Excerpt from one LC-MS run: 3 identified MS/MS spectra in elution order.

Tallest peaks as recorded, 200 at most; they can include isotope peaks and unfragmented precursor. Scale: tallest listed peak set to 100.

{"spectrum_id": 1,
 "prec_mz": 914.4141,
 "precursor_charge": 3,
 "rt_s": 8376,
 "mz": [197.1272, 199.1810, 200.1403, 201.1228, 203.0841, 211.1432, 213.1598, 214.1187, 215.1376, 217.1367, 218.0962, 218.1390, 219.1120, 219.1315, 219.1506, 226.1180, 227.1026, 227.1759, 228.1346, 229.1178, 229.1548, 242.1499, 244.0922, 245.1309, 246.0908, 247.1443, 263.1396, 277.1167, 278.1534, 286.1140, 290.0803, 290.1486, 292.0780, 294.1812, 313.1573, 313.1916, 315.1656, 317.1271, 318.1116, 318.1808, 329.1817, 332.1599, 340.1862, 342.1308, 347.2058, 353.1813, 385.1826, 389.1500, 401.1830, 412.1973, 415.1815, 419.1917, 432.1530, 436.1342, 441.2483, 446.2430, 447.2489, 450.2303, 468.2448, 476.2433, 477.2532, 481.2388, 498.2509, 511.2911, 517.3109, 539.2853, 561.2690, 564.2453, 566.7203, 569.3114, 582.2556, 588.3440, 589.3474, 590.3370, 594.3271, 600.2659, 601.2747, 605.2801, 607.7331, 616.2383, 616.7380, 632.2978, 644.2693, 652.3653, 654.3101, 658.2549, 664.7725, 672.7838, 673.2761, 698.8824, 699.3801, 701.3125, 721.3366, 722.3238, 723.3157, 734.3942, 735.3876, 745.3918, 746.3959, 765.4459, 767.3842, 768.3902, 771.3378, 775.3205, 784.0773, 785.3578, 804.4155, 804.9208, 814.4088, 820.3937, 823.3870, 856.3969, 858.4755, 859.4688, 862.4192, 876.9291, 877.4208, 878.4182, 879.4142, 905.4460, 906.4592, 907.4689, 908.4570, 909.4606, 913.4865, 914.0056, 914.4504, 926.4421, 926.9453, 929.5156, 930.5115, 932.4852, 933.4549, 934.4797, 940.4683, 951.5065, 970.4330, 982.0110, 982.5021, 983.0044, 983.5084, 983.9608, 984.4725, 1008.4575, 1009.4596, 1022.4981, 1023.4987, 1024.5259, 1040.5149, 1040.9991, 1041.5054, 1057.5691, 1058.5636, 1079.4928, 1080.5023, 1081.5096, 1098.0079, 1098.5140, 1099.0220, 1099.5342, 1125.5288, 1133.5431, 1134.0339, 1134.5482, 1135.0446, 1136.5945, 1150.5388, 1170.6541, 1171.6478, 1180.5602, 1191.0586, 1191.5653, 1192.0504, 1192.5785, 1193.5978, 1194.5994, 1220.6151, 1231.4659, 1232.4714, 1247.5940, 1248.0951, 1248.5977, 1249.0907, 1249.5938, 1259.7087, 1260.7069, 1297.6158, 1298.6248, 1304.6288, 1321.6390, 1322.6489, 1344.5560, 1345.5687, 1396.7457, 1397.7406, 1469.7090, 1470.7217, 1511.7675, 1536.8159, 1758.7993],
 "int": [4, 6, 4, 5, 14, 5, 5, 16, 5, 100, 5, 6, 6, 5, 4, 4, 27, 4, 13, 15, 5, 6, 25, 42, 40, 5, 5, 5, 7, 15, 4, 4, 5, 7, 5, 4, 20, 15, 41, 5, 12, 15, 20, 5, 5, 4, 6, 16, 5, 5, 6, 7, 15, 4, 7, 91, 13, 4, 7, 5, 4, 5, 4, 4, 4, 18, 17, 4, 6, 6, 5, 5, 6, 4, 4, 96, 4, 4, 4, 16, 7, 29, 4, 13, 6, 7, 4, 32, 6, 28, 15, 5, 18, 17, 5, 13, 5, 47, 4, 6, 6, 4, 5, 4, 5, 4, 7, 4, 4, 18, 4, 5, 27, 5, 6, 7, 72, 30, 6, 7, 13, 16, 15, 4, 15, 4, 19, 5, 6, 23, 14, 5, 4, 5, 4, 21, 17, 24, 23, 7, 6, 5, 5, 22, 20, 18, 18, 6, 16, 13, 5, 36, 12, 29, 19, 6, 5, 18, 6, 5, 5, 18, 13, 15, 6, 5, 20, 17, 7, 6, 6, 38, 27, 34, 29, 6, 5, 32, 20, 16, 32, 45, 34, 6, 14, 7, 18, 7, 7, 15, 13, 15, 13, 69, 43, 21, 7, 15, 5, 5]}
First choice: GVMDDHEDNFAIVFAAMGVNMETAR selected as M+1 (good)
Modifications: none
Marked peaks: 347.2058 = y3, 476.2433 = y4, 607.7331 = b11-NH3²⁺, 616.2383 = b11²⁺, 616.7380 = b11²⁺ isotope, 672.7838 = b12²⁺, 721.3366 = y6, 722.3238 = b13²⁺, 820.3937 = y7, 877.4208 = y8, 878.4182 = y8 isotope, 879.4142 = y8 2nd isotope, 1008.4575 = y9, 1009.4596 = y9 isotope, 1079.4928 = y10, 1080.5023 = y10 isotope, 1081.5096 = y10 2nd isotope, 1150.5388 = y11, 1231.4659 = b11, 1232.4714 = b11 isotope, 1297.6158 = y12, 1298.6248 = y12 isotope, 1344.5560 = b12, 1345.5687 = b12 isotope

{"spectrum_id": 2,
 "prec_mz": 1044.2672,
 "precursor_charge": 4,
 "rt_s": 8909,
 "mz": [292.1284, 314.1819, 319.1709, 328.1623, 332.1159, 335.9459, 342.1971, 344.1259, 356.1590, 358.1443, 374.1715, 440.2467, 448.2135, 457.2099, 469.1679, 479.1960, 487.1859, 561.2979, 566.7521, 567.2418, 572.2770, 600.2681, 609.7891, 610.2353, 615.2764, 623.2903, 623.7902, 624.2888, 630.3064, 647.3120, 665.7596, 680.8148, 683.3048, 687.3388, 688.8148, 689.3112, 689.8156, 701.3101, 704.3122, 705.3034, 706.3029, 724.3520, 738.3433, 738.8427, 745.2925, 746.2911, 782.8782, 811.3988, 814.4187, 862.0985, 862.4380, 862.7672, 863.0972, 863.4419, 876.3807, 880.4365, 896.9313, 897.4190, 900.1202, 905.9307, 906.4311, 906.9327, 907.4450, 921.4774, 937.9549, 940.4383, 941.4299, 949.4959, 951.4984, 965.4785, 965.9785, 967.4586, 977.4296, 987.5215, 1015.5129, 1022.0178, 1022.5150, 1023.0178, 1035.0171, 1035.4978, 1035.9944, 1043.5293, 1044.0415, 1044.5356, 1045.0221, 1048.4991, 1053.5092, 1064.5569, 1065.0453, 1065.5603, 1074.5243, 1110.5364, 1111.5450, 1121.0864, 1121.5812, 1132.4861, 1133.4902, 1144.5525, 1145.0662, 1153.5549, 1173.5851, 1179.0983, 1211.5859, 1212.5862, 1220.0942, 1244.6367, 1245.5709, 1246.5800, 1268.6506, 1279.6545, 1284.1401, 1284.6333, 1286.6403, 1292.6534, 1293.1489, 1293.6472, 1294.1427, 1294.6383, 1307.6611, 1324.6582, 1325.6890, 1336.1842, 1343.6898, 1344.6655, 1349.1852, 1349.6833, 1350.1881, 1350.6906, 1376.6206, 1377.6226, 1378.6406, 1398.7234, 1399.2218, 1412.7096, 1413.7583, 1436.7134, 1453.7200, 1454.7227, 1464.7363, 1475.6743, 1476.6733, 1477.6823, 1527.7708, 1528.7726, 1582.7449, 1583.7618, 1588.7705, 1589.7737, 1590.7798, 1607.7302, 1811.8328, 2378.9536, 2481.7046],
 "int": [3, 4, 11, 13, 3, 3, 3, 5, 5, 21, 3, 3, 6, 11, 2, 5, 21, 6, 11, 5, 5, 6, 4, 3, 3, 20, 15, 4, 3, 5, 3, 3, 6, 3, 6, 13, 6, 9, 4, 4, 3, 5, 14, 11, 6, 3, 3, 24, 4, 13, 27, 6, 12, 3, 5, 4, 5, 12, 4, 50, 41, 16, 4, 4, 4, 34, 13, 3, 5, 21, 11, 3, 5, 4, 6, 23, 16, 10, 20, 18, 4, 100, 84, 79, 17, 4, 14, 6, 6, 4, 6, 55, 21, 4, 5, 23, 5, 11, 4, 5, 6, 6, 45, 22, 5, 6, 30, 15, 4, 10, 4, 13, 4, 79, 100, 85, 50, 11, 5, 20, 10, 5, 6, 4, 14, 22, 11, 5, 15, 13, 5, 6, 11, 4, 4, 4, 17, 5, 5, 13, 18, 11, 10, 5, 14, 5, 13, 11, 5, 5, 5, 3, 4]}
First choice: KANPEFNESDIMVLPMDLVNFSTHVGLADQVISHFEK selected as M+2 (good)
Modifications: none
Marked peaks: 314.1819 = b3, 344.1259 = internal-PMD, 356.1590 = internal-PEF-H2O, 374.1715 = internal-PEF, 457.2099 = b8-NH3²⁺, 566.7521 = b10²⁺, 623.2903 = b11²⁺, 623.7902 = b11²⁺ isotope, 624.2888 = b11²⁺ 2nd isotope, 647.3120 = y5, 687.3388 = b6, 688.8148 = b12²⁺, 689.3112 = b12²⁺ isotope, 689.8156 = b12²⁺ 2nd isotope, 738.3433 = b13²⁺, 738.8427 = b13²⁺ isotope, 862.0985 = y23³⁺, 862.4380 = y23³⁺ isotope, 862.7672 = y23³⁺ 2nd isotope, 863.0972 = y23³⁺ 3rd isotope, 987.5215 = y8, 1064.5569 = y19²⁺, 1121.0864 = y20²⁺, 1121.5812 = y20²⁺ isotope, 1132.4861 = b10, 1133.4902 = b10 isotope, 1173.5851 = y10, 1211.5859 = y32³⁺, 1245.5709 = b11, 1246.5800 = b11 isotope, 1268.6506 = y11-H2O, 1284.1401 = y23-NH3²⁺, 1284.6333 = y23-NH3²⁺ isotope, 1292.6534 = y23²⁺, 1293.1489 = y23²⁺ isotope, 1293.6472 = y23²⁺ 2nd isotope, 1294.1427 = y23²⁺ 3rd isotope, 1325.6890 = y12-H2O, 1343.6898 = y12, 1349.1852 = y24²⁺, 1349.6833 = y24²⁺ isotope, 1350.1881 = y24²⁺ 2nd isotope, 1350.6906 = y24²⁺ 3rd isotope, 1376.6206 = b12, 1377.6226 = b12 isotope, 1398.7234 = y25²⁺, 1399.2218 = y25²⁺ isotope, 1475.6743 = b13, 1476.6733 = b13 isotope, 1477.6823 = b13 2nd isotope, 1588.7705 = b14, 1589.7737 = b14 isotope, 1590.7798 = b14 2nd isotope

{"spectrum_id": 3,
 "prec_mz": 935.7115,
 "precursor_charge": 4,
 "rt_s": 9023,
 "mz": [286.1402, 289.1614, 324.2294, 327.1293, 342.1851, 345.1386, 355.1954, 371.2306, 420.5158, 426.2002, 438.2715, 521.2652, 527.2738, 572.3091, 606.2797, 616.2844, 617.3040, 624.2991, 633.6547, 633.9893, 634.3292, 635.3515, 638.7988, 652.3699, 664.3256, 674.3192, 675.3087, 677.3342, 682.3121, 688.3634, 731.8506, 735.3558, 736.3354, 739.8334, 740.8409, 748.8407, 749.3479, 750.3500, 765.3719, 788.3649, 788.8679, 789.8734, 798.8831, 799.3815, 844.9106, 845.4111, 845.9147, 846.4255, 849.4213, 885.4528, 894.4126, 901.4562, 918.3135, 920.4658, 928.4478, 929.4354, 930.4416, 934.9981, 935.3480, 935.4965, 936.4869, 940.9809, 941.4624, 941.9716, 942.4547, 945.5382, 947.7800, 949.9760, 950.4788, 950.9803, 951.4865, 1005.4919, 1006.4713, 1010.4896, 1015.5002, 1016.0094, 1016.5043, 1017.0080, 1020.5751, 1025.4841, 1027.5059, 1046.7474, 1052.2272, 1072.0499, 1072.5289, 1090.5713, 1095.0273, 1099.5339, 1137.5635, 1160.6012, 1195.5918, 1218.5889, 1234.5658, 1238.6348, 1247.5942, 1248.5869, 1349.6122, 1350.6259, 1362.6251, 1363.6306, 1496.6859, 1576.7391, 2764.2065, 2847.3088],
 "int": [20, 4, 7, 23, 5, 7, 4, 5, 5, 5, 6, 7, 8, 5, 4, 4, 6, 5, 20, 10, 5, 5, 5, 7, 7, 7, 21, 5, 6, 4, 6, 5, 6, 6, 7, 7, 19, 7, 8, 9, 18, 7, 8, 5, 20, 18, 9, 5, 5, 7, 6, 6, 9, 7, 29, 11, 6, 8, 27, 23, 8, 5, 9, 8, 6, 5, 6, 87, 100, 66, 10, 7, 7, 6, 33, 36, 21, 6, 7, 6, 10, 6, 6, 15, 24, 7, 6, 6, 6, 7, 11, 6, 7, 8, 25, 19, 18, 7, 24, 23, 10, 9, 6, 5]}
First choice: DQTVTAMLDKMDFVIMPILNVDGYVYTHTHNR selected as M+2 (firm)
Modifications: none
Marked peaks: 289.1614 = y2, 324.2294 = internal-PIL, 327.1293 = b3-H2O, 342.1851 = internal-IMP, 345.1386 = b3, 426.2002 = b4-H2O, 438.2715 = internal-PILN, 527.2738 = y4, 616.2844 = b6, 624.2991 = y10²⁺, 633.6547 = y16³⁺, 633.9893 = y16³⁺ isotope, 634.3292 = y16³⁺ 2nd isotope, 652.3699 = internal-PILNVD, 664.3256 = y5, 675.3087 = b12²⁺, 677.3342 = y17³⁺, 739.8334 = b13-H2O²⁺, 748.8407 = b13²⁺, 749.3479 = b13²⁺ isotope, 765.3719 = y6, 788.3649 = y13²⁺, 788.8679 = y13²⁺ isotope, 844.9106 = y14²⁺, 845.4111 = y14²⁺ isotope, 845.9147 = y14²⁺ 2nd isotope, 901.4562 = y15²⁺, 928.4478 = y7, 940.9809 = y16-H2O²⁺, 941.4624 = y16-NH3²⁺, 941.9716 = y16-NH3²⁺ isotope, 949.9760 = y16²⁺, 950.4788 = y16²⁺ isotope, 950.9803 = y16²⁺ 2nd isotope, 951.4865 = y16²⁺ 3rd isotope, 1010.4896 = y8-NH3, 1015.5002 = y17²⁺, 1016.0094 = y17²⁺ isotope, 1016.5043 = y17²⁺ 2nd isotope, 1017.0080 = y17²⁺ 3rd isotope, 1027.5059 = y8, 1072.0499 = y18²⁺, 1234.5658 = b11, 1247.5942 = y10, 1248.5869 = y10 isotope, 1349.6122 = b12, 1350.6259 = b12 isotope, 1362.6251 = y11, 1363.6306 = y11 isotope, 1496.6859 = b13

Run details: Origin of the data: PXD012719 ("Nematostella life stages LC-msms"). The sample was taken from Nematostella vectensis. Protease for the digest: trypsin. MS instrument: Q Exactive | fragmentation: HCD.